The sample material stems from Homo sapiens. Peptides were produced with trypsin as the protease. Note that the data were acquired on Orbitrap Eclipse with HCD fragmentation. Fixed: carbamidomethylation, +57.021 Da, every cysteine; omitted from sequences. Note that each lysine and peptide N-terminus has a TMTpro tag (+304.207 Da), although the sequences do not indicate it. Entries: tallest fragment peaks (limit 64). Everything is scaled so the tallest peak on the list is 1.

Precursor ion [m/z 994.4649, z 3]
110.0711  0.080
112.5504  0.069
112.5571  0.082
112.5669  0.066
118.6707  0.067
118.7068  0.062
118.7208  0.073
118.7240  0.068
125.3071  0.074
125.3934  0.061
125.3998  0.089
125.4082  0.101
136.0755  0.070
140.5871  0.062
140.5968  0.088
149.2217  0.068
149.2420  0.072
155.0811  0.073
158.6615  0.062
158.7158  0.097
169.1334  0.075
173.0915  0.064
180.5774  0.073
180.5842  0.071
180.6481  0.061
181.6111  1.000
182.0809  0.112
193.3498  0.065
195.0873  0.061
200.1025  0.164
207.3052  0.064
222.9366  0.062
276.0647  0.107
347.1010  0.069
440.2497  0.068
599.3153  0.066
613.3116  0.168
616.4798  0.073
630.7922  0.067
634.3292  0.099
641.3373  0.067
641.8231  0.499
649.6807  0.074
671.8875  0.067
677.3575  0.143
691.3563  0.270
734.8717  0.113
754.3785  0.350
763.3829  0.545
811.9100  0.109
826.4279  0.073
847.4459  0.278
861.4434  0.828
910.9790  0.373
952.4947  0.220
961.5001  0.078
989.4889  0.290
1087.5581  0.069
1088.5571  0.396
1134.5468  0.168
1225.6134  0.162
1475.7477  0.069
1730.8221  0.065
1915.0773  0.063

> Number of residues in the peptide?
26 residues.

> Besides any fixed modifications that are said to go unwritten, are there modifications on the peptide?
Nope.

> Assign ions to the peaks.
182.0809 → y1
826.4279 → b5
989.4889 → b6
1088.5571 → b7
1225.6134 → b8
613.3116 → b8++
641.8231 → b9++
691.3563 → b10++
734.8717 → b11++
763.3829 → b12++
811.9100 → b13++
861.4434 → b14++
910.9790 → b15++
961.5001 → b16++
1134.5468 → b19++
754.3785 → b12-H2O++
952.4947 → b16-H2O++
155.0811 → internal GP
173.0915 → internal TA
195.0873 → internal HG
200.1025 → internal AGA
276.0647 → internal CD
347.1010 → internal ACD
110.0711 → immonium H
136.0755 → immonium Y

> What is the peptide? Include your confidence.
ESTFGYVHGVSGPVVTACDMAGAAMY (prob. 0.99)

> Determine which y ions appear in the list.
y1.

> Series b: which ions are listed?
b5, b6, b7, b8, b9, b10, b11, b12, b13, b14, b15, b16 and b19.